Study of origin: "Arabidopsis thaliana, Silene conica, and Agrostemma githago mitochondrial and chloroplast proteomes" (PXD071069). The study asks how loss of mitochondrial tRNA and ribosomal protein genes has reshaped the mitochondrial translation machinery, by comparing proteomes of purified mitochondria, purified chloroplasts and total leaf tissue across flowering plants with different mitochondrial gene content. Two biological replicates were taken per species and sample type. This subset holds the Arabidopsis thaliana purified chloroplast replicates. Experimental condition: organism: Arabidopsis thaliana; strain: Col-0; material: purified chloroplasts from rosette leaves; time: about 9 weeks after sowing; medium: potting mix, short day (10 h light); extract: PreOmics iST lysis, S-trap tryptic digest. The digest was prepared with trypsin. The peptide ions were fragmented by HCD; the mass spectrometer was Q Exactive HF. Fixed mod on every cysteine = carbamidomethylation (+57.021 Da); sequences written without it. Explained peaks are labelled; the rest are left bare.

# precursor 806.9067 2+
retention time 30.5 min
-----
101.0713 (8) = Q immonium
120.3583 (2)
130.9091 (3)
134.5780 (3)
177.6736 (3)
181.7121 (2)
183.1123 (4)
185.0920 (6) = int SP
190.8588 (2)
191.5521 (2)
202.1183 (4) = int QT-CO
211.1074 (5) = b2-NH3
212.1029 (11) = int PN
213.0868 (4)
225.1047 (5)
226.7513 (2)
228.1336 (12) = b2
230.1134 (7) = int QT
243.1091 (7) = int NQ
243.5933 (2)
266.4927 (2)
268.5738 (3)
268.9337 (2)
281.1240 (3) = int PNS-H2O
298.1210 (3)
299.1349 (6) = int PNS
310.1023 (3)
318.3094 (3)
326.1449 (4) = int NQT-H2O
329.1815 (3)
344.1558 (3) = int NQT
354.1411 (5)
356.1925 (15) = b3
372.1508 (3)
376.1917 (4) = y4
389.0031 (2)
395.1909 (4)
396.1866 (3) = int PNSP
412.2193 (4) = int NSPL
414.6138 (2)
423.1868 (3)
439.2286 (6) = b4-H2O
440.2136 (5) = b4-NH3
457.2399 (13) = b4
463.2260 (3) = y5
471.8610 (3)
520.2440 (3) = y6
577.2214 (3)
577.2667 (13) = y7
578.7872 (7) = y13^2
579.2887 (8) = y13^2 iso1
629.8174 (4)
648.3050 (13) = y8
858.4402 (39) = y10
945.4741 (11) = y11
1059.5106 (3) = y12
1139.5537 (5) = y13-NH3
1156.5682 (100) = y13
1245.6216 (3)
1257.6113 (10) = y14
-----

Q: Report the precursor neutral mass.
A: M = (m/z − 1.00728) × 2 = 1611.799 Da.

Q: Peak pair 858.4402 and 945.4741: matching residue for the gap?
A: Gap 87.0339: serine (S), residue mass 87.0320.

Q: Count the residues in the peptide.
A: Residues: 17.

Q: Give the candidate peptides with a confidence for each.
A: LNQTPNSPLAGGSSGGR (prob. 99%)

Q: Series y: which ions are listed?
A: y4, y5, y6, y7, y8, y10, y11, y12, y13 and y14.